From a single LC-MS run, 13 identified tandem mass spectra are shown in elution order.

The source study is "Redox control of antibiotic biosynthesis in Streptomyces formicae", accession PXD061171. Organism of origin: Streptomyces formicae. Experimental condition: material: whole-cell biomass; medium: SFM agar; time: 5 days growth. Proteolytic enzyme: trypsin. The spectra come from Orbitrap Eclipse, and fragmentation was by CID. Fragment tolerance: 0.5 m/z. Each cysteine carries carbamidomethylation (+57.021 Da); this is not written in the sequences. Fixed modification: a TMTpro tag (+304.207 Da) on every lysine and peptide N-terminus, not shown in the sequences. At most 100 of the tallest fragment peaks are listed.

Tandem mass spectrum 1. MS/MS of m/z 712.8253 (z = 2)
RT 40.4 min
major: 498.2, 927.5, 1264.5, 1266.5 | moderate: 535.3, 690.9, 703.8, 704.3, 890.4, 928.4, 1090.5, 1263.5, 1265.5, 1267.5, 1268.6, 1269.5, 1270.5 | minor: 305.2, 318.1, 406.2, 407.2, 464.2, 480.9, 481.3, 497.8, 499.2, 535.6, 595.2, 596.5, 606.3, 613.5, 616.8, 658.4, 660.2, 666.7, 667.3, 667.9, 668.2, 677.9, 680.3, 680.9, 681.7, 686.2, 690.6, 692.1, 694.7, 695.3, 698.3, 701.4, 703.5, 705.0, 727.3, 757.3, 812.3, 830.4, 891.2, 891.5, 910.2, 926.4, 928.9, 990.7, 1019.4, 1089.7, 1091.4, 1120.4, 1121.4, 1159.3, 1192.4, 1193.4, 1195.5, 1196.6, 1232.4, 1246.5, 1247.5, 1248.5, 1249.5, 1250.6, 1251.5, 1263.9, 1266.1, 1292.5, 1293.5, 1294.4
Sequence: TEYNDYCR
How sure: almost certain, 99%
Runners-up: -
Modifications: only the fixed ones
Elemental formula: C54[13C]7H90N14[15N]2O21S
Calculated mass: 1423.6363 Da
Explained intensity: 45%
Assigned peaks: y2-NH3 at 318.1; b1 at 406.2; y3 at 498.2; y3 M+1 at 499.2; b2 at 535.3; b3-H2O at 680.3; b3 at 698.3; precursor-H2O²⁺ at 703.8; y5 at 727.3; b4 at 812.3; y6 at 890.4; b5 at 927.5; b5 M+1 at 928.4; y7 at 1019.4; b6 at 1090.5; b6 M+1 at 1091.4; b7 at 1250.6; b7 M+1 at 1251.5

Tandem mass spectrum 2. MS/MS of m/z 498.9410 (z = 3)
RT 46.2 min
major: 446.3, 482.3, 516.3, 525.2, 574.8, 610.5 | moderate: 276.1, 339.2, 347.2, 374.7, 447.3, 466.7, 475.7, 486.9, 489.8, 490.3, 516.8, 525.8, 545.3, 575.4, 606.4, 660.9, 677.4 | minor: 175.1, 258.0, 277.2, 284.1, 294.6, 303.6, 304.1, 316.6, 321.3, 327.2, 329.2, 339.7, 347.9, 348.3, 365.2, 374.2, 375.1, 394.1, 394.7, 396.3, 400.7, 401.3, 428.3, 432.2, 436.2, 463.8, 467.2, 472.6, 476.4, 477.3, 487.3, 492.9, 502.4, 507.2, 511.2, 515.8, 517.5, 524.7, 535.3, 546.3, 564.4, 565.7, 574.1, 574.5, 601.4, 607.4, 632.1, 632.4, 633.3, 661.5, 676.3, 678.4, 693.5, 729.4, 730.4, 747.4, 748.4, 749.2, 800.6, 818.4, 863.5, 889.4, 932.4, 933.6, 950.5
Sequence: ETAAADSVVATR
How sure: almost certain, 99%
Runners-up: -
Modifications: only the fixed ones
Elemental formula: C56[13C]7H108N16[15N]2O23
Calculated mass: 1493.8010 Da
Explained intensity: 68%
Assigned peaks: y1 at 175.1; y2 at 276.1; b4²⁺ at 339.2; y3 at 347.2; y7²⁺ at 374.2; y8-H2O²⁺ at 400.7; y4-H2O at 428.3; b6²⁺ at 432.2; y9-H2O²⁺ at 436.2; y4 at 446.3; y4 M+1 at 447.3; b7-H2O²⁺ at 466.7; b7²⁺ at 475.7; b8-H2O²⁺ at 516.3; b8²⁺ at 525.2; y5 at 545.3; y5 M+1 at 546.3; b9-H2O²⁺ at 565.7; b9²⁺ at 574.8; b3 at 606.4; b3 M+1 at 607.4; b10²⁺ at 610.5; y6 at 632.4; y6 M+1 at 633.3; b11²⁺ at 660.9; b4 at 677.4; b4 M+1 at 678.4; y7-H2O at 729.4; y7-H2O M+1 at 730.4; y7 at 747.4; y8 at 818.4; b7-H2O at 932.4; b7-H2O M+1 at 933.6

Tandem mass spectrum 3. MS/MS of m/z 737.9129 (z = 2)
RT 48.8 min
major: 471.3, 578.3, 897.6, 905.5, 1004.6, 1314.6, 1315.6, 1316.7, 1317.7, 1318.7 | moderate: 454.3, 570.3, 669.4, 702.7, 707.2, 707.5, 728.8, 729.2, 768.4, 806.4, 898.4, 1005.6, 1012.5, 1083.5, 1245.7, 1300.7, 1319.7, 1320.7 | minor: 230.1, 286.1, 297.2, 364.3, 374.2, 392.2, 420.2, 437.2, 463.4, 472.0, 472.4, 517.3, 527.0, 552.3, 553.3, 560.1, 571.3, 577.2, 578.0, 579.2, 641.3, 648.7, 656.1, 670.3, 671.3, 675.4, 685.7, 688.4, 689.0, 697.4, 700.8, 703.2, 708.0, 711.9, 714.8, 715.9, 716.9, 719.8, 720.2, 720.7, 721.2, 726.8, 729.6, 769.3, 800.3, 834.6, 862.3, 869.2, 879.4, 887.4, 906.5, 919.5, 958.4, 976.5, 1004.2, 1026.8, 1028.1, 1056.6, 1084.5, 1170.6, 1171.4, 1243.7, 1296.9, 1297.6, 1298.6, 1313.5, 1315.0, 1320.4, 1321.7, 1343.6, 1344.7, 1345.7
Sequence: SADEVVVPAQR
How sure: almost certain, 99%
Runners-up: -
Modifications: only the fixed ones
Elemental formula: C57[13C]7H108N16[15N]2O21
Calculated mass: 1473.8112 Da
Explained intensity: 50%
Assigned peaks: a1 at 364.3; y3 at 374.2; b1 at 392.2; y4-NH3 at 454.3; b2 at 463.4; y4 at 471.3; y5-H2O at 552.3; y5-NH3 at 553.3; y5 at 570.3; y5 M+1 at 571.3; b3 at 578.3; b3 M+1 at 579.2; y6 at 669.4; y6 M+1 at 670.3; b4 at 707.2; precursor-H2O²⁺ at 728.8; y7 at 768.4; y7 M+1 at 769.3; b5 at 806.4; y8-H2O at 879.4; b6-H2O at 887.4; y8 at 897.6; y8 M+1 at 898.4; b6 at 905.5; b6 M+1 at 906.5; a7 at 976.5; b7 at 1004.6; b7 M+1 at 1005.6; y9 at 1012.5; y10 at 1083.5; y10 M+1 at 1084.5; b10 at 1300.7

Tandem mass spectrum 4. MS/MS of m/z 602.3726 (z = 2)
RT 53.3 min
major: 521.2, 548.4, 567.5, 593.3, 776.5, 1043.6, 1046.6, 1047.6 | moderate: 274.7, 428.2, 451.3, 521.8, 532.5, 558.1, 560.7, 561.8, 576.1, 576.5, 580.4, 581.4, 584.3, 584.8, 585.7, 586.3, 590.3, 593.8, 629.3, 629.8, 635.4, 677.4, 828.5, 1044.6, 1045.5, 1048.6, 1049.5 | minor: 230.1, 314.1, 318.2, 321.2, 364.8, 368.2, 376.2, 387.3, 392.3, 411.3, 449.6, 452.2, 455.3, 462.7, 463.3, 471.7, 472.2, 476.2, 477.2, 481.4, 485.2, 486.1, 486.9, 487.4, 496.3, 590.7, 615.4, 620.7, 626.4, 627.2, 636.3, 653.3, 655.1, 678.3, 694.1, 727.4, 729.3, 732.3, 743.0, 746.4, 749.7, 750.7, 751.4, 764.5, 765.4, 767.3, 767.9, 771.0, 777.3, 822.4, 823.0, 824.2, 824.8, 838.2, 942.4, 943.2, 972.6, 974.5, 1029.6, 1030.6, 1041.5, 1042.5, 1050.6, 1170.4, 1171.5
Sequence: ATTVVPVGR
How sure: highly likely, 90%
Runners-up: -
Modifications: only the fixed ones
Elemental formula: C47[13C]7H95N13[15N]2O15
Calculated mass: 1202.7308 Da
Explained intensity: 15%
Assigned peaks: b1 at 376.2; y4-NH3 at 411.3; y4 at 428.2; precursor-H2O²⁺ at 593.3; y6 at 626.4; b4 at 677.4; b4 M+1 at 678.3; y7 at 727.4; b5 at 776.5; b5 M+1 at 777.3; y8 at 828.5; b7 at 972.6; b8 at 1029.6; b8 M+1 at 1030.6

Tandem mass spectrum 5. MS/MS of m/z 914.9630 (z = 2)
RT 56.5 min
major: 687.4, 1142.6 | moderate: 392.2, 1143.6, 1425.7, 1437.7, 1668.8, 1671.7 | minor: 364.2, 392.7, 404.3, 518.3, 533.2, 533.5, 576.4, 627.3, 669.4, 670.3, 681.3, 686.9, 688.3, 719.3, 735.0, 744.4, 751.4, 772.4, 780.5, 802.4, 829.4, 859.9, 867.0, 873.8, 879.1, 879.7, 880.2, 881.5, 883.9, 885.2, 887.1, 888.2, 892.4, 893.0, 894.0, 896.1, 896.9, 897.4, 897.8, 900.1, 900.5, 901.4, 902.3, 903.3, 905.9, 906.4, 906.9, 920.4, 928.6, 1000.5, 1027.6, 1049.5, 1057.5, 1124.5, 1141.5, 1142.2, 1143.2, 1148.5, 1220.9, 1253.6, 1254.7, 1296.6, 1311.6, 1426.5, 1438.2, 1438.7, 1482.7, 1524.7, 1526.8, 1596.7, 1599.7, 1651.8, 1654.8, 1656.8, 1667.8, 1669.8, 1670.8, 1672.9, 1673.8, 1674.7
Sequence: VNYVEGGSGEMVQR
How sure: highly likely, 90%
Runners-up: -
Modifications: only the fixed ones
Elemental formula: C71[13C]7H126N20[15N]2O26S
Calculated mass: 1827.9110 Da
Explained intensity: 11%
Assigned peaks: b1 at 404.3; b2 at 518.3; b3 at 681.3; b4 at 780.5; a5 at 881.5; y9 at 920.4; y10 at 1049.5; y11 at 1148.5; b10 at 1296.6; y12 at 1311.6; y13 at 1425.7; y13 M+1 at 1426.5; b13 at 1654.8

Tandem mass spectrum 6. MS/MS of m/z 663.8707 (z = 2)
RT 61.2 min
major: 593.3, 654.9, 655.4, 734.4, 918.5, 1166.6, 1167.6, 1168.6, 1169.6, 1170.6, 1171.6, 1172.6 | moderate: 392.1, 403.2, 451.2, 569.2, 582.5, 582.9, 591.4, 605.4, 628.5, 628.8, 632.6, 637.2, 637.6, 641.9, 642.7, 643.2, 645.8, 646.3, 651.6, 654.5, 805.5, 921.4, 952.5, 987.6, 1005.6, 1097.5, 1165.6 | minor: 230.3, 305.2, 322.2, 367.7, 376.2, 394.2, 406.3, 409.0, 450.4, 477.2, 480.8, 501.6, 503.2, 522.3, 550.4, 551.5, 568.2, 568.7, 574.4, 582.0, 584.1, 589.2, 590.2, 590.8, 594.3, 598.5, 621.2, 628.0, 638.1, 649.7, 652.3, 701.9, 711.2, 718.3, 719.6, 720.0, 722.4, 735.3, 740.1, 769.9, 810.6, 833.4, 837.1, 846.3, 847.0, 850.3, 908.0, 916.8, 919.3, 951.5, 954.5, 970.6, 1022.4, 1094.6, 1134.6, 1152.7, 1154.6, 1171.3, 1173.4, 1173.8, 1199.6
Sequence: TAQEALSFR
How sure: almost certain, 99%
Runners-up: -
Modifications: only the fixed ones
Elemental formula: C52[13C]7H96N14[15N]2O18
Calculated mass: 1325.7264 Da
Explained intensity: 25%
Assigned peaks: y2-NH3 at 305.2; y2 at 322.2; y3-NH3 at 392.1; b1 at 406.3; b2 at 477.2; y4 at 522.3; y5 at 593.3; y5 M+1 at 594.3; b3 at 605.4; precursor-H2O²⁺ at 654.9; y6 at 722.4; b4 at 734.4; b4 M+1 at 735.3; b5 at 805.5; y7-NH3 at 833.4; b6 at 918.5; b6 M+1 at 919.3; y8 at 921.4; b7-H2O at 987.6; b7 at 1005.6; b8-H2O at 1134.6; b8 at 1152.7

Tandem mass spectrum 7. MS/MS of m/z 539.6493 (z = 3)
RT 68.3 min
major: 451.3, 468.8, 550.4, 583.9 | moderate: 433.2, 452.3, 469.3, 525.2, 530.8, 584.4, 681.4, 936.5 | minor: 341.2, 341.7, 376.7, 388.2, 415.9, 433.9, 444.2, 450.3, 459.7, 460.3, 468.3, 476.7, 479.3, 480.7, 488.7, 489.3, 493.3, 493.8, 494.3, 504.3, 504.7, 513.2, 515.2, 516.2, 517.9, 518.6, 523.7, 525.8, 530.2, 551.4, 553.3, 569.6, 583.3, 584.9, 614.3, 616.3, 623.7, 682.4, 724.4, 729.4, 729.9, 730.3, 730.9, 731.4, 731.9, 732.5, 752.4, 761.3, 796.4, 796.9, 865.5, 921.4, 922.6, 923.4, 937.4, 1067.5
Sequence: FTPSGAAMVK
How sure: almost certain, 99%
Runners-up: -
Modifications: only the fixed ones
Elemental formula: C61[13C]14H123N13[15N]4O19S
Calculated mass: 1615.9253 Da
Explained intensity: 49%
Assigned peaks: y3²⁺ at 341.2; y4²⁺ at 376.7; b6²⁺ or y1-H2O at 433.2; y1 at 451.3; b7-H2O²⁺ at 459.7; b7²⁺ at 468.8; a2 or b8-H2O²⁺ at 525.2; y2 at 550.4; y2 M+1 at 551.4; b2 at 553.3; y9²⁺ at 583.3; y3 at 681.4; y3 M+1 at 682.4; b6 at 865.5; b7 at 936.5; b7 M+1 at 937.4; b8 at 1067.5

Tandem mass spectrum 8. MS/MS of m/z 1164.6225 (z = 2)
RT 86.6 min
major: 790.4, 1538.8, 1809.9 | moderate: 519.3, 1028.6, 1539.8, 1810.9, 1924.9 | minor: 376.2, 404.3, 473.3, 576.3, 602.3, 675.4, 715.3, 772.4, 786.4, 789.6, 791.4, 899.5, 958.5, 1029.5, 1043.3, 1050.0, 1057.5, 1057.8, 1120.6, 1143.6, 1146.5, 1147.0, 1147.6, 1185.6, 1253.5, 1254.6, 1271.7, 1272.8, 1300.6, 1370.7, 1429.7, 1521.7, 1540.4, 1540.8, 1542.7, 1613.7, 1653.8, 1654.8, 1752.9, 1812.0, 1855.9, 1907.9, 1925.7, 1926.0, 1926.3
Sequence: VDGVDPAVQDELALENLAR
How sure: almost certain, 99%
Runners-up: -
Modifications: only the fixed ones
Elemental formula: C94[13C]7H167N25[15N]2O35
Calculated mass: 2327.2293 Da
Explained intensity: 89%
Assigned peaks: a1 at 376.2; b1 at 404.3; y4 at 473.3; b2 at 519.3; b3 at 576.3; y5 at 602.3; b4 at 675.4; b5-H2O at 772.4; y7 at 786.4; b5 at 790.4; b5 M+1 at 791.4; y8 at 899.5; b7 at 958.5; y9 at 1028.6; b8 at 1057.5; y10 at 1143.6; y11 at 1271.7; y11 M+1 at 1272.8; b10 at 1300.6; y12 at 1370.7; y14 at 1538.8; y14 M+1 at 1539.8; b12 at 1542.7; y15 at 1653.8; y15 M+1 at 1654.8; y17 at 1809.9; y17 M+1 at 1810.9; b15 at 1855.9; y18 at 1924.9

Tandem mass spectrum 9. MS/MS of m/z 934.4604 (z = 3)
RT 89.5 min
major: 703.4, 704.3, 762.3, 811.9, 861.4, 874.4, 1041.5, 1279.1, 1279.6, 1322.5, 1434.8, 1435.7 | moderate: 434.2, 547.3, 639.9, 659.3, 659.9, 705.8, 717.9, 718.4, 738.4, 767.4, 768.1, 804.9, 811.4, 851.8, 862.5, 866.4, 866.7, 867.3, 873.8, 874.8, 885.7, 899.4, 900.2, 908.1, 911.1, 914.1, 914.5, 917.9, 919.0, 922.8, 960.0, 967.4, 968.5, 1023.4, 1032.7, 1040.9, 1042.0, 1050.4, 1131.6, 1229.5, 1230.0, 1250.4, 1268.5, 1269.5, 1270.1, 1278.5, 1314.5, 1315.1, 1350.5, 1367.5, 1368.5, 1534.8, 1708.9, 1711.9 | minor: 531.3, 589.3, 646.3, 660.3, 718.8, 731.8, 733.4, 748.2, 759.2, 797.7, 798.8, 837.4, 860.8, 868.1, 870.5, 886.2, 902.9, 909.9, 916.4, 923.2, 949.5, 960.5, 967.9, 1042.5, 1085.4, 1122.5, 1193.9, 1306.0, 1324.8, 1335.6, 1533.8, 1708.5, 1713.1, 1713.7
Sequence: DVTLTDDLTGVVDDATYGDDAVAR
How sure: highly likely, 90%
Runners-up: -
Modifications: only the fixed ones
Elemental formula: C112[13C]7H190N28[15N]2O47
Calculated mass: 2800.3575 Da
Explained intensity: 21%
Assigned peaks: y5 at 531.3; y6 at 646.3; y7 at 703.4; b4 at 733.4; y15²⁺ at 762.3; b12²⁺ at 767.4; y8 at 866.4; b6 at 949.5; y9 at 967.4; b16²⁺ at 968.5; b20²⁺ at 1193.9; y12 at 1268.5; y12 M+1 at 1269.5; b22²⁺ at 1279.1; b23²⁺ at 1314.5; b10 at 1335.6; y13 at 1367.5; b11 at 1434.8; b11 M+1 at 1435.7; b12 at 1533.8

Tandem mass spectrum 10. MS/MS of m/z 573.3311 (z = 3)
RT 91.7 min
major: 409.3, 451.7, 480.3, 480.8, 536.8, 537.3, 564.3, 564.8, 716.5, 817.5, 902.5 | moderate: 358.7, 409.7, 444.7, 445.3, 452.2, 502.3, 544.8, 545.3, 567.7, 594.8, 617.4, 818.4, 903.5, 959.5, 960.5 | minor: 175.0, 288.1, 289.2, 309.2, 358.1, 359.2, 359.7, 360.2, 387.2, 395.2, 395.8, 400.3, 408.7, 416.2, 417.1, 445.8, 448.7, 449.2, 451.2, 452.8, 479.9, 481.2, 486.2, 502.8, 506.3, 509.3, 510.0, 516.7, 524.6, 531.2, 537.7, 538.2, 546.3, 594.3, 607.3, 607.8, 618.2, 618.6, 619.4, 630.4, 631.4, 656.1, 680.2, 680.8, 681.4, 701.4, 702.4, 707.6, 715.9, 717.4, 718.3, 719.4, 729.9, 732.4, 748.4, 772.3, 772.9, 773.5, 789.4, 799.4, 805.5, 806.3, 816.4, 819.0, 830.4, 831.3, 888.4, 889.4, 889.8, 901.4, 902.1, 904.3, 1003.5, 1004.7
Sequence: TAQLVAEAVDGALR
How sure: highly likely, 90%
Runners-up: -
Modifications: only the fixed ones
Elemental formula: C68[13C]7H129N19[15N]2O24
Calculated mass: 1716.9695 Da
Explained intensity: 18%
Assigned peaks: y1 at 175.0; y2 at 288.1; y3 at 359.2; y4 at 416.2; y4 M+1 at 417.1; a2 at 449.2; y9²⁺ at 451.7; y5 at 531.2; b8²⁺ at 545.3; precursor-H2O³⁺ at 567.7; b9²⁺ at 594.8; y6 at 630.4; y6 M+1 at 631.4; b11²⁺ at 680.8; b5 at 817.5; b5 M+1 at 818.4; y8 at 830.4; b6 at 888.4

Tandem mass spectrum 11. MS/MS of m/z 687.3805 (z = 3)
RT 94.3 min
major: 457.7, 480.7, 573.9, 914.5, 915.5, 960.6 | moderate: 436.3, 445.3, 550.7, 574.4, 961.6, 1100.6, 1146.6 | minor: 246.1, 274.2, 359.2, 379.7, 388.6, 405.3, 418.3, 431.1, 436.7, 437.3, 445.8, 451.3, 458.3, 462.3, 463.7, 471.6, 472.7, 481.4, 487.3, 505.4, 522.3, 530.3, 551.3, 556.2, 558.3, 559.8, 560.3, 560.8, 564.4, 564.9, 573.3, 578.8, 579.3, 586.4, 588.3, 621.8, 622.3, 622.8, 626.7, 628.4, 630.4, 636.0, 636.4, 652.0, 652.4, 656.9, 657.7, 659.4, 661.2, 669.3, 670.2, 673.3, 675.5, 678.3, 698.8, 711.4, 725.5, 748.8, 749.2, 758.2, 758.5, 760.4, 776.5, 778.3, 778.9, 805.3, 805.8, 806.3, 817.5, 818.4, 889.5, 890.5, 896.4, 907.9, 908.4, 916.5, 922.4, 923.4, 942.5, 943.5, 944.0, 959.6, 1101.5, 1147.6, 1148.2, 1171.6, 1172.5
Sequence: ELAGTLAWPGSWQIAR
How sure: almost certain, 99%
Runners-up: -
Modifications: only the fixed ones
Elemental formula: C89[13C]7H147N23[15N]2O25
Calculated mass: 2059.1175 Da
Explained intensity: 66%
Assigned peaks: y3 at 359.2; b6²⁺ at 445.3; y8²⁺ at 457.7; b7²⁺ at 480.7; y4 at 487.3; y9²⁺ at 550.7; b8²⁺ at 573.9; b9²⁺ at 622.3; y5 at 673.3; b4 at 675.5; y6 at 760.4; b5 at 776.5; y7 at 817.5; y7 M+1 at 818.4; b6 at 889.5; b6 M+1 at 890.5; y8 at 914.5; y8 M+1 at 915.5; b7 at 960.6; b7 M+1 at 961.6; y9 at 1100.6; y9 M+1 at 1101.5; b8 at 1146.6; b8 M+1 at 1147.6; y10 at 1171.6; y10 M+1 at 1172.5

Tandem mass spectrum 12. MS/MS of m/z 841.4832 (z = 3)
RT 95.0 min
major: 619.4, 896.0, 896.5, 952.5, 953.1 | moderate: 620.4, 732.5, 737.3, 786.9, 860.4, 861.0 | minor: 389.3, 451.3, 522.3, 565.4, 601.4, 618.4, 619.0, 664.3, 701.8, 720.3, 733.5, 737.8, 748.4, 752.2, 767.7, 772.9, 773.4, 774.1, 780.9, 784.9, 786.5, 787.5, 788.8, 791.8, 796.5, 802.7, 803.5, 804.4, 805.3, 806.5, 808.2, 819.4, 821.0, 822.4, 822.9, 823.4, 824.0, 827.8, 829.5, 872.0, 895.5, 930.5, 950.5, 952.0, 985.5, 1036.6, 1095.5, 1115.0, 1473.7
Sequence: SVTDVPGEVDVAVFAIPAK
How sure: highly likely, 90%
Runners-up: -
Modifications: only the fixed ones
Elemental formula: C103[13C]14H190N22[15N]4O34
Calculated mass: 2521.4289 Da
Explained intensity: 62%
Assigned peaks: y1 at 451.3; y3 at 619.4; y3 M+1 at 620.4; b11²⁺ at 701.8; y4 at 732.5; y4 M+1 at 733.5; b12²⁺ at 737.3; y12-H2O²⁺ at 772.9; b13²⁺ at 786.9; y5 at 803.5; y5 M+1 at 804.4; b5 at 806.5; b14²⁺ at 860.4; b15²⁺ at 896.0; y6 at 950.5; b16²⁺ at 952.5

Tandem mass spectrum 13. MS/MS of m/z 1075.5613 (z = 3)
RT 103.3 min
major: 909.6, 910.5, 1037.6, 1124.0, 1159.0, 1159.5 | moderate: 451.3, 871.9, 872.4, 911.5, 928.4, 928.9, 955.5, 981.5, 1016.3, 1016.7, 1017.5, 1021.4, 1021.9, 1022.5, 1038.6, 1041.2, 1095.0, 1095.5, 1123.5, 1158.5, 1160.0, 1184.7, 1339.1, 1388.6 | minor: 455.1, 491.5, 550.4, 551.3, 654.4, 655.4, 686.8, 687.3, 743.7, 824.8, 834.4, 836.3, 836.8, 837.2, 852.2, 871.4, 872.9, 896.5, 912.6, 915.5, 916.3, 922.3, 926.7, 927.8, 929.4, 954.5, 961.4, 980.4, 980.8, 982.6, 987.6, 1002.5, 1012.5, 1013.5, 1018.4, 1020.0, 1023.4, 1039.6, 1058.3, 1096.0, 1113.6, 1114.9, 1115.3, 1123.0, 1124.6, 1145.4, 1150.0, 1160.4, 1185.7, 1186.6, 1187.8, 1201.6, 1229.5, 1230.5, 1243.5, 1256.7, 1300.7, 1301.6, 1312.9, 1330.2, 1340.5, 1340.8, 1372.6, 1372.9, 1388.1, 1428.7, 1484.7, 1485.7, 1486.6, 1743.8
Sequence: SYVCTTPEEIDAALDAFGAPYVVK
How sure: almost certain, 98%
Runners-up: -
Modifications: only the fixed ones
Elemental formula: C134[13C]14H228N28[15N]4O45S
Calculated mass: 3223.6608 Da
Explained intensity: 34%
Assigned peaks: y1 at 451.3; y2 at 550.4; b3 at 654.4; b12²⁺ at 836.3; b13²⁺ at 871.9; y5 at 909.6; b5 at 915.5; b14²⁺ at 928.4; y6 at 980.8; b16²⁺ at 1021.4; y7 at 1037.6; y7 M+1 at 1038.6; b17²⁺ at 1095.0; b7-H2O at 1095.5; b7 at 1113.6; b18²⁺ at 1123.5; b19²⁺ at 1159.0; y8 at 1184.7; y8 M+1 at 1185.7; b10 at 1484.7; b10 M+1 at 1485.7